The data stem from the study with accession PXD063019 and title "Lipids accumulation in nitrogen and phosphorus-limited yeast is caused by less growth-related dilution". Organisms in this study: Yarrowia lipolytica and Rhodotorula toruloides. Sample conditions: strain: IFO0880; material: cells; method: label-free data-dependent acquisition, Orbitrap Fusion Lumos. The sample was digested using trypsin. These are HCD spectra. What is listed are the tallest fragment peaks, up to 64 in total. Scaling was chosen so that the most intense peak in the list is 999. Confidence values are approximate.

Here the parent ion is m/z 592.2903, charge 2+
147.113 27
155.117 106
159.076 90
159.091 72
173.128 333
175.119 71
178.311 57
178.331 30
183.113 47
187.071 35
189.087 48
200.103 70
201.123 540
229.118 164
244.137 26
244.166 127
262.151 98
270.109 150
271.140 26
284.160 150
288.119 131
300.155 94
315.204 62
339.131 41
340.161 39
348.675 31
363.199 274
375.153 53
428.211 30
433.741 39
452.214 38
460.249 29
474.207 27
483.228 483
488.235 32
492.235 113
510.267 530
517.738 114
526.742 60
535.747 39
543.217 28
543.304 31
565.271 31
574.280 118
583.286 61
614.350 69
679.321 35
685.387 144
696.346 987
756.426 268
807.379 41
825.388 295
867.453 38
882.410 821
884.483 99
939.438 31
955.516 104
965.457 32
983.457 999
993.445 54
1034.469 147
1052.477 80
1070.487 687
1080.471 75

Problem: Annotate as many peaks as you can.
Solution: int. TG at 159.076; imm(W) at 159.091; a2 at 173.128; y1 at 175.119; b2-H2O at 183.113; int. GE at 187.071; int. ST at 189.087; b2 at 201.123; y2-H2O at 244.137; y2 at 262.151; int. TGE-H2O at 270.109; b3-H2O at 284.160; int. TGE at 288.119; y5-NH3 2+ at 340.161; y5 2+ at 348.675; y3 at 363.199; int. STGE at 375.153; y8-H2O 2+ at 483.228; b5 at 488.235; y8 2+ at 492.235; y4 at 510.267; y9-H2O 2+ at 526.742; y9 2+ at 535.747; prec-H2O 2+ at 583.286; y5-NH3 at 679.321; y5 at 696.346; y6-H2O at 807.379; y6 at 825.388; y7 at 882.410; y8 at 983.457; y9-H2O at 1052.477; y9 at 1070.487

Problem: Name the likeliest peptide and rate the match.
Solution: LSTGEWFTSR (confident, 99%)

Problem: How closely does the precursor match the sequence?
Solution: The error is -0.8 ppm relative to the theoretical m/z of 592.2907.

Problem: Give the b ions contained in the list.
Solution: b2 and b5.

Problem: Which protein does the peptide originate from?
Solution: RHTO0S01e12134g1_1 (RHTO0S_01e12134g, A0A061AES2, Rhodotorula toruloides), residues 135 to 144 (shared; other genes: 2).

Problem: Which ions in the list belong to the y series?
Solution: y1, y2, y3, y4, y5, y6, y7, y8 and y9.